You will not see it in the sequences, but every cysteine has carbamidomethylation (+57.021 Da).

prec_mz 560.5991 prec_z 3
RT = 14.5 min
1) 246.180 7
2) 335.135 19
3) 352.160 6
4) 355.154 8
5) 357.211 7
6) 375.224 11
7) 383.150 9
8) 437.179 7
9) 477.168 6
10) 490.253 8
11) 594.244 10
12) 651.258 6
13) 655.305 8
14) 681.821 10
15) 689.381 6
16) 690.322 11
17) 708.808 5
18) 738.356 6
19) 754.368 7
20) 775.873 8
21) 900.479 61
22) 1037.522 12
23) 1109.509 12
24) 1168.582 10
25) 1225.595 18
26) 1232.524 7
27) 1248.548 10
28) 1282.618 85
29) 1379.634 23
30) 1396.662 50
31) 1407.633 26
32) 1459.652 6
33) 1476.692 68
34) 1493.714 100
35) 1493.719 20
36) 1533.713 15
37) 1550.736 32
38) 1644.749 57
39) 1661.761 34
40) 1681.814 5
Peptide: EGPNGGMHPNKADEVK - confident
Modified residues: none
Formula: C69H110N22O25S
Precursor error: +1.3 ppm
Intensity explained: 69%
Cleavages seen: 11 of 15
Taxon: Caulobacter vibrioides
Residues the ladder does not order: M7-H8, P9-N10, K11-A12, V15-K16
Peak annotations:
1) 246.180 7 y2
2) 335.135 19 none
3) 352.160 6 none
4) 355.154 8 none
5) 357.211 7 y3-18
6) 375.224 11 y3
7) 383.150 9 internal GGMH
8) 437.179 7 b5-18
9) 477.168 6 none
10) 490.253 8 y4
11) 594.244 10 internal PNGGMH
12) 651.258 6 none
13) 655.305 8 internal PNKADE
14) 681.821 10 none
15) 689.381 6 y6
16) 690.322 11 y13-17^2+
17) 708.808 5 b14-18^2+
18) 738.356 6 y14-18^2+
19) 754.368 7 none
20) 775.873 8 y15^2+
21) 900.479 61 y8
22) 1037.522 12 none
23) 1109.509 12 none
24) 1168.582 10 y10
25) 1225.595 18 y11
26) 1232.524 7 none
27) 1248.548 10 none
28) 1282.618 85 y12
29) 1379.634 23 y13-17
30) 1396.662 50 y13
31) 1407.633 26 none
32) 1459.652 6 none
33) 1476.692 68 y14-17
34) 1493.714 100 y14
35) 1493.719 20 none
36) 1533.713 15 y15-17
37) 1550.736 32 y15
38) 1644.749 57 none
39) 1661.761 34 none
40) 1681.814 5 none

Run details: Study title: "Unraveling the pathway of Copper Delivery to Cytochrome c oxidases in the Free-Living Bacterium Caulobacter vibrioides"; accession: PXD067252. The sample was taken from Caulobacter vibrioides NA1000. Sample conditions: strain: NA1000; material: whole cells. The protease used was trypsin. Acquisition instrument: timsTOF Pro.